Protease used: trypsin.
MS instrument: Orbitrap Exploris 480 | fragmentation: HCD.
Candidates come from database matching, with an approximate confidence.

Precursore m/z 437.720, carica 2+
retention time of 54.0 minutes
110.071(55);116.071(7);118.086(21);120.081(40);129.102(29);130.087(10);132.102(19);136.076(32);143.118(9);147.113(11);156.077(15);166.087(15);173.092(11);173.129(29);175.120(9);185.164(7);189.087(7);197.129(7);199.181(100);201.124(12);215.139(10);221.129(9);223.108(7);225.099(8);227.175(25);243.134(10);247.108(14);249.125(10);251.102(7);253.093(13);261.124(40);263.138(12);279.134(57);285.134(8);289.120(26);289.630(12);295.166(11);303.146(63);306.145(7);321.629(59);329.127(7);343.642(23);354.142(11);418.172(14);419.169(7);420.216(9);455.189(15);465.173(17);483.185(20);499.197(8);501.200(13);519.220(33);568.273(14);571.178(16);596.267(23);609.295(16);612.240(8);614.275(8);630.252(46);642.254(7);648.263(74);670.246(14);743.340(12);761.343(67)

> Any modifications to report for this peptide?
No modifications to list.

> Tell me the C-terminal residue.
The residue is phenylalanine (F).

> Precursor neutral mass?
Applying (m/z − 1.00728) × 2 yields 873.425 Da.

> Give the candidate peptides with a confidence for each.
ILETDHF
Probability: 99%

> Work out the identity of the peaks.
110.071 (immonium H), 120.081 (immonium F), 166.087 (y1), 199.181 (a2), 215.139 (internal LE-CO), 225.099 (internal DH-CO), 227.175 (b2), 243.134 (internal LE), 253.093 (internal DH), 285.134 (y2-H2O), 303.146 (y2), 354.142 (internal TDH), 418.172 (y3), 483.185 (internal ETDH), 519.220 (y4), 630.252 (y5-H2O), 648.263 (y5), 743.340 (y6-H2O), 761.343 (y6)

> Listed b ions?
b2.

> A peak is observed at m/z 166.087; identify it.
m/z 166.087: y1, the last residue (F), charge 1+.

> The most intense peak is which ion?
m/z 199.181 corresponds to a2, i.e. the first 2 residues (IL), charge 1+, minus CO.

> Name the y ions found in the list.
y1, y2, y3, y4, y5 and y6.